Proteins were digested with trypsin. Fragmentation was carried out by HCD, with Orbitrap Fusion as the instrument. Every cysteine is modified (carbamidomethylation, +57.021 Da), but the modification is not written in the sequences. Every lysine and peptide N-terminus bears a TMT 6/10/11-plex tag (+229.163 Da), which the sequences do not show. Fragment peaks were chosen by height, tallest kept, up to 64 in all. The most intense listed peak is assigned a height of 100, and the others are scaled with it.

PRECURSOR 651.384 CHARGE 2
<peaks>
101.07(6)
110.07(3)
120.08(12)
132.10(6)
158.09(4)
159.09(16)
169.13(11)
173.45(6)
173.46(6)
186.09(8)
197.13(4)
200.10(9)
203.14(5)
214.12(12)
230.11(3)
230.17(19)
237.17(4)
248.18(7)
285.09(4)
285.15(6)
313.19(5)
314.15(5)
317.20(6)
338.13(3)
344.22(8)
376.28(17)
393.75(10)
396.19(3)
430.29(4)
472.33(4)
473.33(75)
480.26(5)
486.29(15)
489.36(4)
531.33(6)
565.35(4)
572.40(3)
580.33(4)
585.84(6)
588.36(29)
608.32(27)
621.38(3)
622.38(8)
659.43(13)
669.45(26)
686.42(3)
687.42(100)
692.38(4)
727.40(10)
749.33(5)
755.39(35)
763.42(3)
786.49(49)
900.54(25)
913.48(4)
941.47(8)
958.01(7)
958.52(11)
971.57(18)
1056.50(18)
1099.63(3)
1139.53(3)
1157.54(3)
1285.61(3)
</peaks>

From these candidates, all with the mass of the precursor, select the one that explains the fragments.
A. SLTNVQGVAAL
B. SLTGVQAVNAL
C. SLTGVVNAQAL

(C)
Matched b and y ions stand at 6 for A, 8 for B and 11 for C.

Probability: 99%
Peaks accounted for: 687.42 -> b5, 786.49 -> b6, 588.36 -> b4, 900.54 -> b7, 230.17 -> tag ion, 971.57 -> b8, 659.43 -> a5, 101.07 -> imm(Q), 285.15 -> int(VNA), 531.33 -> b3, 317.20 -> b1, 132.10 -> y1, 203.14 -> y2, 314.15 -> int(NAQ), 313.19 -> y3-H2O, 430.29 -> b2, 1099.63 -> b9